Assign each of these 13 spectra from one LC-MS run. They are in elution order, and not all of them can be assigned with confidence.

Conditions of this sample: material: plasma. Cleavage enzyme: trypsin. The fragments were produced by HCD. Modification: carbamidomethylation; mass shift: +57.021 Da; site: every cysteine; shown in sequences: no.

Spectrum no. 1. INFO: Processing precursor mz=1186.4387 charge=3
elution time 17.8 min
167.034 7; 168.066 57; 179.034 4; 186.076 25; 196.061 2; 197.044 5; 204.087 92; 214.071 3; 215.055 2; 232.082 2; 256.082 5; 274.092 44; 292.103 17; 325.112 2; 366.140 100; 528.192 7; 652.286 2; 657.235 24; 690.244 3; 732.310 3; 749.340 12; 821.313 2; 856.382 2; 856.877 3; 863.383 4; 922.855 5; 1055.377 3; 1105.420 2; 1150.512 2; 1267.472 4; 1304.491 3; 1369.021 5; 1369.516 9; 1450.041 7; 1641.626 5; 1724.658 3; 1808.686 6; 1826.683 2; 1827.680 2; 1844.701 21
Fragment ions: ox HexNAc-2H2O (168.066); ox HexNAc-H2O (186.076); ox HexNAc (204.087); ox NeuAc-H2O (274.092); ox NeuAc (292.103); ox HexHexNAc (366.140); ox Hex2HexNAc (528.192); y(5) (652.286); ox HexHexNAcNeuAc (657.235); y(6)-NH3 (732.310); y(6) (749.340); Y0²⁺ (821.313); y(7) (863.383); Y1²⁺ (922.855); Y3²⁺ (1105.420); Y5²⁺ (1267.472); Y0 (1641.626); Y1 (1844.701)
Proposed sequence: N[Glycan:HexNAc4Hex5NeuAc1]CCNTENPPGCYR selected as M+2
Match probability: 0.90
Observed mass: 3556.294 Da (M+2 peak)

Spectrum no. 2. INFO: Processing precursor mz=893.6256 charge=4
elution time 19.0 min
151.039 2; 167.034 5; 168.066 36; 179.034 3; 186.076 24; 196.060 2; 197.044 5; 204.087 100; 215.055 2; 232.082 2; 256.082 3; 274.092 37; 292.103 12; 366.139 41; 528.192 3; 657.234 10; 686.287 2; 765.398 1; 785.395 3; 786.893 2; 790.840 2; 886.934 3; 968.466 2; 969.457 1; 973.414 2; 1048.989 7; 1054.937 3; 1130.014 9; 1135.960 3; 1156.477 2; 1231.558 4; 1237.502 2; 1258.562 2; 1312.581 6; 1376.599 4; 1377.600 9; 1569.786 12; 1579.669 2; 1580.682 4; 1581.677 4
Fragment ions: -
Proposed sequence: unassigned
Observed mass: 3570.473 Da

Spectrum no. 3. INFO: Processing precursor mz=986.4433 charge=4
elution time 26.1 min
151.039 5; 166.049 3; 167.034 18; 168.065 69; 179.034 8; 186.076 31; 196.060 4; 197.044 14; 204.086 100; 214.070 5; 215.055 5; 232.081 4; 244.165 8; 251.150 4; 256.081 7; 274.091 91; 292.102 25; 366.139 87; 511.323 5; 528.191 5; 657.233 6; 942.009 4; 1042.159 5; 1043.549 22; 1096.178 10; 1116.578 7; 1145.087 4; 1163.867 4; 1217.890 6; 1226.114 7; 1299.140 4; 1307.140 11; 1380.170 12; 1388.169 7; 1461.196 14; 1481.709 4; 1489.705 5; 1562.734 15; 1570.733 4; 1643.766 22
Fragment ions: -
Proposed sequence: not identified
Observed mass: 3941.744 Da

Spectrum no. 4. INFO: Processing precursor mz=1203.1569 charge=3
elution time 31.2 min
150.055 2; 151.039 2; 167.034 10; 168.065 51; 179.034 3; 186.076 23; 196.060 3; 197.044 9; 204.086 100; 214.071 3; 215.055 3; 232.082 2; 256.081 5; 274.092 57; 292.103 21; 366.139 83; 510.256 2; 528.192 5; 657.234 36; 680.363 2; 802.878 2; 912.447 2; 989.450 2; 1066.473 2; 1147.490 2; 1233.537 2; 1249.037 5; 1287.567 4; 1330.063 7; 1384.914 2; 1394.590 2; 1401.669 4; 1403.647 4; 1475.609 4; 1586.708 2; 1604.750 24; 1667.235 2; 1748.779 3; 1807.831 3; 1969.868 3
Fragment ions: ox HexNAc-2H2O (168.065); ox HexNAc-H2O (186.076); ox HexNAc (204.086); ox NeuAc-H2O (274.092); ox NeuAc (292.103); ox HexHexNAc (366.139); y(4) (510.256); ox Hex2HexNAc (528.192); ox HexHexNAcNeuAc (657.234); y(6) (680.363); Y1²⁺ (802.878); y(8) (912.447); Y4²⁺ (1066.473); Y5²⁺ (1147.490); Y0 (1401.669); Y1 (1604.750); Y2 (1807.831); Y3 (1969.868)
Proposed sequence: FLN[Glycan:HexNAc4Hex5NeuAc2]DTMAVYEAK selected as M+1
Match probability: 0.90
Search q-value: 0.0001
Observed mass: 3606.449 Da (M+1 peak)

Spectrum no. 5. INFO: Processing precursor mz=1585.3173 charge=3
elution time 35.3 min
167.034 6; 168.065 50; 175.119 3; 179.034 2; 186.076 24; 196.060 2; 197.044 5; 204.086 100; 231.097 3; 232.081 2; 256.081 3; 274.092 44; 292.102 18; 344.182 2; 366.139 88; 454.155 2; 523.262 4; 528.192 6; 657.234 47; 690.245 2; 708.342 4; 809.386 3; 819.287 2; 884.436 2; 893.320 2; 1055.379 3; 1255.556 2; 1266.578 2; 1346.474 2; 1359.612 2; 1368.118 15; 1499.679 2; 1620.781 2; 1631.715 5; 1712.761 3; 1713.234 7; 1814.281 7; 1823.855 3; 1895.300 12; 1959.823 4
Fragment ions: ox HexNAc-2H2O (168.065); y(1) (175.119); ox HexNAc-H2O (186.076); ox HexNAc (204.086); b(2) (231.097); ox NeuAc-H2O (274.092); ox NeuAc (292.102); b(3) (344.182); ox HexHexNAc (366.139); y(4) (523.262); ox Hex2HexNAc (528.192); ox HexHexNAcNeuAc (657.234); y(6) (708.342); y(7) (809.386); Y0²⁺ (1266.578); Y1²⁺ (1368.118); y(15) (1620.781); Y4²⁺ (1631.715)
Proposed sequence: TELFSSSCPGGIMLNETGQGYQR plus an N-glycan near 2222 Da; its composition is open
Match probability: 0.90
Observed mass: 4752.930 Da

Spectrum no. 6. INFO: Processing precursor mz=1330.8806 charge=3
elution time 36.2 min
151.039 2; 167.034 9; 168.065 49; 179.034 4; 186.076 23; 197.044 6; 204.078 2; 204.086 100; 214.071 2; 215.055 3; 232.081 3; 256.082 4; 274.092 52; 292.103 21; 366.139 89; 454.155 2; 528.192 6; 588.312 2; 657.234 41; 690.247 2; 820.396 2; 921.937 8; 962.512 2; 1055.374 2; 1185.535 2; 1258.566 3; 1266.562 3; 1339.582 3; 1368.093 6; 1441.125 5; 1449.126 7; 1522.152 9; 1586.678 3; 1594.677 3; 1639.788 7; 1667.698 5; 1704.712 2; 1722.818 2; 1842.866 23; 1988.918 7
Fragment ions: -
Proposed sequence: unidentified
Observed mass: 3989.620 Da

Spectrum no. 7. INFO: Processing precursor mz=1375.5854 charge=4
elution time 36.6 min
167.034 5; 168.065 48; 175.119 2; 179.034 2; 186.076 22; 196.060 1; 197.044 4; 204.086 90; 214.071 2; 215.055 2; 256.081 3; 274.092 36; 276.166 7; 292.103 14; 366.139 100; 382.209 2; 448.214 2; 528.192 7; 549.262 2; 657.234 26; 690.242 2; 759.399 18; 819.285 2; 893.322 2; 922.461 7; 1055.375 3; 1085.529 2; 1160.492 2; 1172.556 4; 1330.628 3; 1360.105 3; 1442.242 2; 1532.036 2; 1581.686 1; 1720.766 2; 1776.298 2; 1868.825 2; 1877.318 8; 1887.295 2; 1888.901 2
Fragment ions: -
Proposed sequence: no reliable match
Observed mass: 5498.312 Da

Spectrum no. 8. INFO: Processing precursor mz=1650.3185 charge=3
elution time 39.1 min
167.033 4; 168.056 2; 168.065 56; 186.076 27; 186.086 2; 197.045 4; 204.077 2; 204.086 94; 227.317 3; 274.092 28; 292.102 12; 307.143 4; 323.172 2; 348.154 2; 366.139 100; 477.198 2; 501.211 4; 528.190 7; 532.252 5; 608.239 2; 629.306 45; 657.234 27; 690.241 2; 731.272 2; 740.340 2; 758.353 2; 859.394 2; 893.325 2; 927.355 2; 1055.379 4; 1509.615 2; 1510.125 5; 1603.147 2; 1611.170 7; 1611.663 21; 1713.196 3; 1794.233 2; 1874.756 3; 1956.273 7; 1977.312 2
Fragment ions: ox HexNAc-2H2O (168.065); ox HexNAc-H2O (186.076); ox HexNAc (204.086); y(2) (307.143); internal PPQ (323.172); b(3) (348.154); ox HexHexNAc (366.139); b(4) (477.198); ox Hex2HexNAc (528.190); y(4) (532.252); b(5) (608.239); y(5) (629.306); y(6)-H2O (740.340); y(6) (758.353); y(7) (859.394); b(8) (927.355); Y0²⁺ (1509.615); Y0²⁺ isotope (1510.125); Y1²⁺ (1611.170); Y1²⁺ isotope (1611.663); Y4²⁺ (1874.756)
Proposed sequence: SPYEMFGDEEVMCLNGNWTEPPQCK, glycosylated (about 1931 Da of glycan, composition uncertain)
Match probability: 0.90
Observed mass: 4947.934 Da

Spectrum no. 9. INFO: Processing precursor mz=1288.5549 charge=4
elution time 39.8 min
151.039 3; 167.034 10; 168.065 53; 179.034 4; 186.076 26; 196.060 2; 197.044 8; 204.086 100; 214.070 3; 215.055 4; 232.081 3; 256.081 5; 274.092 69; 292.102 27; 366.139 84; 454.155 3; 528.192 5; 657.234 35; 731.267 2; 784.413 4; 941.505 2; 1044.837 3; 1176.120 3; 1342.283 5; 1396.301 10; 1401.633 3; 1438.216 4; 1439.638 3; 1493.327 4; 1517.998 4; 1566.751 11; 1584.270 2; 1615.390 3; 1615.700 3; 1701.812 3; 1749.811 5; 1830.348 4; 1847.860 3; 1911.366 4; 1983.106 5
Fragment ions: -
Proposed sequence: unassigned
Observed mass: 5150.190 Da

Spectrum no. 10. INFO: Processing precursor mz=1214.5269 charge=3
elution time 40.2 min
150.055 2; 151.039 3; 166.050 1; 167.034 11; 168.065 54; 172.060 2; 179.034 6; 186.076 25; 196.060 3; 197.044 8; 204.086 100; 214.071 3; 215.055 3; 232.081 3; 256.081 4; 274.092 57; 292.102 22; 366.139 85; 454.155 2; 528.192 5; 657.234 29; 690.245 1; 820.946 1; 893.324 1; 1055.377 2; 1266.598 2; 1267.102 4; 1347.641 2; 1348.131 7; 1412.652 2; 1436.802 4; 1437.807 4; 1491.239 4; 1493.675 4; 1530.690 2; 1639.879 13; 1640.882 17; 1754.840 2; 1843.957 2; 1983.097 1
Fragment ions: -
Proposed sequence: no confident match
Observed mass: 3640.559 Da

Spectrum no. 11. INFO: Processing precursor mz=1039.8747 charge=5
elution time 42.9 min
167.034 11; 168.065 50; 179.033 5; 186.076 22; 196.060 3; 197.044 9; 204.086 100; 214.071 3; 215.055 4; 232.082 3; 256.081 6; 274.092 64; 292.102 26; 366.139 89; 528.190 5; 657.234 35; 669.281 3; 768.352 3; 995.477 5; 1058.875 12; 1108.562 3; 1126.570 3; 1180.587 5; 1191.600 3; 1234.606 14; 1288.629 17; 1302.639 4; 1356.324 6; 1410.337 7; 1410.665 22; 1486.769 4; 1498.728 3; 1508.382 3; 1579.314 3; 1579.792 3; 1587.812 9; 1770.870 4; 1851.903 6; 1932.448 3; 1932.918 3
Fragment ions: -
Proposed sequence: unidentified
Observed mass: 5194.337 Da

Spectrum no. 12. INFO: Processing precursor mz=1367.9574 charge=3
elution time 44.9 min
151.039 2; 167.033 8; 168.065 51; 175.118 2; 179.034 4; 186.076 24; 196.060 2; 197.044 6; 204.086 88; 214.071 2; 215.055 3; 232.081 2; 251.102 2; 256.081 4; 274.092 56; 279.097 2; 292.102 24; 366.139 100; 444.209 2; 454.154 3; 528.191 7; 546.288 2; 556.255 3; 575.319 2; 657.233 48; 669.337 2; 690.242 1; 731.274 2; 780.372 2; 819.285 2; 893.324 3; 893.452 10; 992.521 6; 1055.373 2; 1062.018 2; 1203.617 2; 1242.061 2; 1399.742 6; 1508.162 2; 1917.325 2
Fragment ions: -
Proposed sequence: no peptide assigned
Observed mass: 4100.850 Da

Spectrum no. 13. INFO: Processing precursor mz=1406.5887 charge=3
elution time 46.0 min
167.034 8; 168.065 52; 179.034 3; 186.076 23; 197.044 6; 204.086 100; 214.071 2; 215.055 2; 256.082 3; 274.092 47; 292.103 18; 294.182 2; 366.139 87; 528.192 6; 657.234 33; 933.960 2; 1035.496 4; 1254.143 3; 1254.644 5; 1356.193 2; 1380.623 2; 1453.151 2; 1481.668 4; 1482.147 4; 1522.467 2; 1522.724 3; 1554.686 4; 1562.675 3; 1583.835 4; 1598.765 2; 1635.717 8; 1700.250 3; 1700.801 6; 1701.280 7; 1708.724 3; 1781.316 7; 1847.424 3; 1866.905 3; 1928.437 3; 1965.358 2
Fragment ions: -
Proposed sequence: no peptide assigned
Observed mass: 4216.744 Da